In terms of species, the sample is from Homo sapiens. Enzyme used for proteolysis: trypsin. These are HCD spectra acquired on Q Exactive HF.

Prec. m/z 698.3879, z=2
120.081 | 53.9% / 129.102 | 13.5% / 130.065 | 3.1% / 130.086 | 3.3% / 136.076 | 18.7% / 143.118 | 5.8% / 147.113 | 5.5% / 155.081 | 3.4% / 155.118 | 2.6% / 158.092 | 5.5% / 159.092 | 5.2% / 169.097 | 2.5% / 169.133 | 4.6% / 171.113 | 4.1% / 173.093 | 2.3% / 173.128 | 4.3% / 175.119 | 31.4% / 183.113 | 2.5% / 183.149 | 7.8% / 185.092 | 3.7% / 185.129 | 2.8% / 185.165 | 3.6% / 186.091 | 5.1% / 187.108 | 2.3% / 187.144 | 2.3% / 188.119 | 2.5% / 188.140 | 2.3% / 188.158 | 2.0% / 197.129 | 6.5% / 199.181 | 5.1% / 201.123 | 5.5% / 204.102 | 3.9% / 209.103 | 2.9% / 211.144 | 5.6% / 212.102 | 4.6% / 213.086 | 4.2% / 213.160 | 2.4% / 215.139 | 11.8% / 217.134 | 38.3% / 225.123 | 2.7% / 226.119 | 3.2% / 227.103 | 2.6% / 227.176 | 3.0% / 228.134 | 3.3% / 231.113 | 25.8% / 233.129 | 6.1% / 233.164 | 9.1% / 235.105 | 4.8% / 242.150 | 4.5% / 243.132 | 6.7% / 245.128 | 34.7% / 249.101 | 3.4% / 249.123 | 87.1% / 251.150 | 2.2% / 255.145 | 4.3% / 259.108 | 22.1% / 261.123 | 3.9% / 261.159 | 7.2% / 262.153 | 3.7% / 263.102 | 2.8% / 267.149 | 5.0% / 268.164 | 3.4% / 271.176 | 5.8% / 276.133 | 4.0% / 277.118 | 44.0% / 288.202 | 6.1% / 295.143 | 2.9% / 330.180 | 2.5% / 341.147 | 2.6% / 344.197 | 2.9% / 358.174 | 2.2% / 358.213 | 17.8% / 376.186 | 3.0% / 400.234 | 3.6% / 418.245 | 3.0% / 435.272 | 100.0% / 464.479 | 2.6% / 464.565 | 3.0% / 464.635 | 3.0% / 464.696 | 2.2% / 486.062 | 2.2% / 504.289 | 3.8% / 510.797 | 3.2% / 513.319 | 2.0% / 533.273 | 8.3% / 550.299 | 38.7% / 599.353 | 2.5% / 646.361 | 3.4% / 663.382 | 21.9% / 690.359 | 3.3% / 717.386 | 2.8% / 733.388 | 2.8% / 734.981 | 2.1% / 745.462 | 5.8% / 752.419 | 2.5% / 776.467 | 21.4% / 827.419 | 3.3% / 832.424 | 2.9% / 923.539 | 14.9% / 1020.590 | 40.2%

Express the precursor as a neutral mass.
The m/z less the proton mass (1.00728), all multiplied by 2, is 1394.761 Da.

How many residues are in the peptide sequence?
It has 11 residues.

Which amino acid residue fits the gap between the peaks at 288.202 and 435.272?
The gap is 147.070, which matches phenylalanine (F), residue mass 147.068.

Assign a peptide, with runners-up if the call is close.
EFVPFLLN[Deamidated]FLR
Reliability: 0.99
Also possible: none

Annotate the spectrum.
- y1, 175.119
- y2, 288.202
- y3, 435.272
- y4, 550.299
- y5, 663.382
- y6, 776.467
- y7, 923.539
- y8, 1020.590
- y8^2+, 510.797
- b2, 277.118
- b3, 376.186
- b6, 733.388
- y1-NH3, 158.092
- y2-NH3, 271.176
- y3-NH3, 418.245
- y4-NH3, 533.273
- y5-NH3, 646.361
- b2-H2O, 259.108
- b3-H2O, 358.174
- a2, 249.123
- internal VP-CO, 169.133
- internal VP, 197.129
- internal LL-CO, 199.181
- internal PF-CO, 217.134
- internal LL, 227.176
- internal FL-CO, 233.164
- internal PF, 245.128
- internal FL, 261.159
- internal N[Deamidated]F, 263.102
- internal FVP, 344.197
- internal PFL, 358.213
- imm F, 120.081

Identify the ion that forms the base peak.
Peak at m/z 435.272, assigned y3: the last 3 residues (FLR), charge 1+.

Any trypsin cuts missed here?
Zero.

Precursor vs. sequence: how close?
The error is +1.0 ppm relative to the theoretical m/z of 698.3872.

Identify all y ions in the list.
y1, y2, y3, y4, y5, y6, y7 and y8.